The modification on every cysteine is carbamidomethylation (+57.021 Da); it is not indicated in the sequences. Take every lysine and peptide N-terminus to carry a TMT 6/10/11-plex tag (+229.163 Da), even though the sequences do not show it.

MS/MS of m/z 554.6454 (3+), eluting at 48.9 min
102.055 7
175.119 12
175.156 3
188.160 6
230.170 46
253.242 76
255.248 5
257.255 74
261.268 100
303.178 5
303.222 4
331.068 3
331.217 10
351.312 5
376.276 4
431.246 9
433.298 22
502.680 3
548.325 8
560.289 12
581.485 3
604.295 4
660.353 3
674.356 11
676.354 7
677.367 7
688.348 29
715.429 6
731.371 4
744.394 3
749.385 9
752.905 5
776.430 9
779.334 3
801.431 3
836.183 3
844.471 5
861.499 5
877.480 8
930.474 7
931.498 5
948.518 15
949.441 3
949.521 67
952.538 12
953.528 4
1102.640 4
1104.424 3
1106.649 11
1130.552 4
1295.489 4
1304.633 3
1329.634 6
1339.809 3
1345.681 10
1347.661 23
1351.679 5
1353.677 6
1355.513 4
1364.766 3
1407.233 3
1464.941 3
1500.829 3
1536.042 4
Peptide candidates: {"SNEQLEAEKR": 0.90}
Modified residues: only the fixed ones
Intensity explained: 22%
Cleavages seen: 8 of 9
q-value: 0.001
Source protein: Nucleoprotein TPR (MGAL_10B042944, A0A8B6CXG1)
Protein positions: 118-127
Taxon: Mytilus galloprovincialis
Measured neutral mass: 1660.914 Da
Stretches of unproven order: S1-N2
Annotation: 102.055 = immonium E | 175.119 = y1 | 230.170 = intact tag | 331.217 = y3 2+ | 431.246 = b2 | 560.289 = b3 | 660.353 = a4 | 688.348 = b4 | 715.429 = y4-NH3 | 801.431 = b5 | 844.471 = y5-NH3 | 861.499 = y5 | 930.474 = b6 | 1102.640 = y7 | 1130.552 = b8

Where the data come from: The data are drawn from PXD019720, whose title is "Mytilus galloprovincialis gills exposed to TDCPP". Origin (species): Mytilus galloprovincialis. The sample: run type: fraction series; material: gills; mixed conditions: control, solvent control (acetone) and TDCPP 10 µg/L at 7 and 28 days; extract: high pH reversed-phase peptide fraction; fraction: fraction 2. Digested with trypsin. MS/MS acquired on LTQ Orbitrap Elite.